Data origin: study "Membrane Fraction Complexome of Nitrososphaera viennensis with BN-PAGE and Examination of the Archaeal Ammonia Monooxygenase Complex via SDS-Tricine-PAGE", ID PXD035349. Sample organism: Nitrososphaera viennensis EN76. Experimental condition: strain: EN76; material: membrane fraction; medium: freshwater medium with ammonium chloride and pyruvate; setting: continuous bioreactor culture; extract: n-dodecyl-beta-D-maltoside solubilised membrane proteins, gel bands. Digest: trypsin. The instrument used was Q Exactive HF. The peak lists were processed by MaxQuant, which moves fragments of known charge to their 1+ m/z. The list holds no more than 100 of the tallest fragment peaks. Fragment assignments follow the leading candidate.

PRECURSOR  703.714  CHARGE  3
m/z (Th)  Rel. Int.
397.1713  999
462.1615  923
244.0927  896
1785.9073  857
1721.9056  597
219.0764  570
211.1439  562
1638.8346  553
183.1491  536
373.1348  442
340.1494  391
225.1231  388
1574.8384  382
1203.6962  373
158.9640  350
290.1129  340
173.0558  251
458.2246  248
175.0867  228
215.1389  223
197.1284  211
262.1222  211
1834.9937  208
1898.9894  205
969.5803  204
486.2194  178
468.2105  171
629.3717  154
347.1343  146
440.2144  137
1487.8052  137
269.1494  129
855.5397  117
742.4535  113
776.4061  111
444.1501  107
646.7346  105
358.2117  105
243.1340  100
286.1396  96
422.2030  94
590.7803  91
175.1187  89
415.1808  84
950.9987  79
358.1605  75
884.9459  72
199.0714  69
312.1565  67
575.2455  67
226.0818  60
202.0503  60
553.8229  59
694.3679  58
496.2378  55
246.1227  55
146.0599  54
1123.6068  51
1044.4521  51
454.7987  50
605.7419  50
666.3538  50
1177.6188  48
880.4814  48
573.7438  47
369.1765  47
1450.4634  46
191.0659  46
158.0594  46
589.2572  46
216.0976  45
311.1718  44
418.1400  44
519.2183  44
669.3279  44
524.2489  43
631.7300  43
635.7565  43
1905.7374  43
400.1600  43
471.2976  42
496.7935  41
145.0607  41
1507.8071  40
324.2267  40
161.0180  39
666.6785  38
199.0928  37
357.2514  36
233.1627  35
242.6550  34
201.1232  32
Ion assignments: 175.1187: y1+; 629.3717: y6+; 742.4535: y7+; 855.5397: y8+; 969.5803: y9+; 553.8229: y10++; 1203.6962: y11+; 1638.8346: y16+; 1785.9073: y17+; 1898.9894: y18+; 211.1439: b2+; 324.2267: b3+; 471.2976: b4+; 776.4061: b15++; 1487.8052: y15-CH4SO+; 1574.8384: y16-CH4SO+; 1721.9056: y17-CH4SO+; 884.9459: y17-NH3++; 1834.9937: y18-CH4SO+; 183.1491: a2+; 358.2117: internal PIF
Peptide: LPIFSGSGM(+15.99)PHNILAAQIAR - 99%
Modifications: oxidation on M9 | Chemical formula: C94H153N27O26S | Intensity explained: 35% | Cleavages seen: 11 of 19 | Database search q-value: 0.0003 | From protein: A-type ATP synthase subunit B (atpB, A0A060HSU8) | Protein positions: 152-171 | Species: Nitrososphaera viennensis | Precursor neutral mass: 2108.120 Da